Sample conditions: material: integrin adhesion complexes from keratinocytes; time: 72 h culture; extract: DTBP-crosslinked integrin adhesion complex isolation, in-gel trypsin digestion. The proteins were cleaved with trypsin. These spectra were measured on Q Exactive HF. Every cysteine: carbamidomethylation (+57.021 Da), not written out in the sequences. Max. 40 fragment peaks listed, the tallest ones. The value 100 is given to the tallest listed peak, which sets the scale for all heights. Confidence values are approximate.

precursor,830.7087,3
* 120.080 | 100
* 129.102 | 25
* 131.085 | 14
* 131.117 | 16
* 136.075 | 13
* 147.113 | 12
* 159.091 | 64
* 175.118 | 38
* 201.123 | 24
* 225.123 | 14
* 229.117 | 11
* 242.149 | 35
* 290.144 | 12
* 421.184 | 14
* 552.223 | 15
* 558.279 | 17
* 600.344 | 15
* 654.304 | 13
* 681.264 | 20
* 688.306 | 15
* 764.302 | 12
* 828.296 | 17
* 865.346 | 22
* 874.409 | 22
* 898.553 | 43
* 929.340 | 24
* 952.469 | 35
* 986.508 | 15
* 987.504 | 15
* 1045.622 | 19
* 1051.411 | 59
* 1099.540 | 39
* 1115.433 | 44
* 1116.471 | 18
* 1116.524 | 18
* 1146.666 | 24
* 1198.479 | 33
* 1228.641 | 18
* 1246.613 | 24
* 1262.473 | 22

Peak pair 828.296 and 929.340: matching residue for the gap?
Observed difference: 101.044. Matching residue: threonine (T). Residue mass: 101.048.

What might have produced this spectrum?
1. IQSVKTEAEELFGETM(+15.99)EMMDR | 99%

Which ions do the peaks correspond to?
{"175.118": "y1 +R", "290.144": "y2 +D", "421.184": "y3 +M", "552.223": "y4 +M", "681.264": "y5 +E", "828.296": "y6 +M(+15.99)", "929.340": "y7 +T", "1262.473": "y10 +FGE", "242.149": "b2 +IQ", "986.508": "b9", "558.279": "b10 2+ +E", "1228.641": "b11 +L", "764.302": "y6-CH4SO", "865.346": "y7-CH4SO", "1051.411": "y9-CH4SO", "1198.479": "y10-CH4SO", "1116.471": "y19-NH3 2+", "225.123": "b2-NH3", "120.080": "imm. F", "987.504": "b9 iso1"}